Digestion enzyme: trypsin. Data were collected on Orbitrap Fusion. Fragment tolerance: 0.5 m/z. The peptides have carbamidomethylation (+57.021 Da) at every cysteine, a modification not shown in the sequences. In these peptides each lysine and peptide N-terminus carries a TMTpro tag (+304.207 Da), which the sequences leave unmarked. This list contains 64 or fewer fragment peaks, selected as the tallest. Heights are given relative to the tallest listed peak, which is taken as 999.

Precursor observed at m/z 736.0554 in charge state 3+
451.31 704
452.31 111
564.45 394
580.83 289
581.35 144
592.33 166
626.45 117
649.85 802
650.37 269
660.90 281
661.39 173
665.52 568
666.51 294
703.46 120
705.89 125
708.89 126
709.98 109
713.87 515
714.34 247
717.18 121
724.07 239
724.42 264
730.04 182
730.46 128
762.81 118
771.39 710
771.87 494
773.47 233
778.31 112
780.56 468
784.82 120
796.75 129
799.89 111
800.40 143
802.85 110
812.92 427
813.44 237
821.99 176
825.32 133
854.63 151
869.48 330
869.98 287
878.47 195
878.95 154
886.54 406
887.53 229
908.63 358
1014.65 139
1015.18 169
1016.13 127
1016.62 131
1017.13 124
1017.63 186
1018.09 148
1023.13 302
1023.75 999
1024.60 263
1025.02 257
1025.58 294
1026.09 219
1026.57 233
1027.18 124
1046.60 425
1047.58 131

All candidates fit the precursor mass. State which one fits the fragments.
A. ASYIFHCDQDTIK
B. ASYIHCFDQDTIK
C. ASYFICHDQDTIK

Candidate C.

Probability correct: 99%
Labelled peaks: y1 451.31, y1 13C 452.31, y2 564.45, y7(2+) 580.83, b7(2+) 592.33, b3 626.45, b8(2+) 649.85, y8(2+) 660.90, y3 665.52, y3 13C 666.51, b9(2+) 713.87, b10(2+) 771.39, b4 773.47, y4 780.56, b11-H2O(2+) 812.92, b11(2+) 821.99, b12(2+) 878.47, b5 886.54, b5 13C 887.53, y5 908.63, y6 1023.75, y6 13C 1024.60, b6 1046.60, b6 13C 1047.58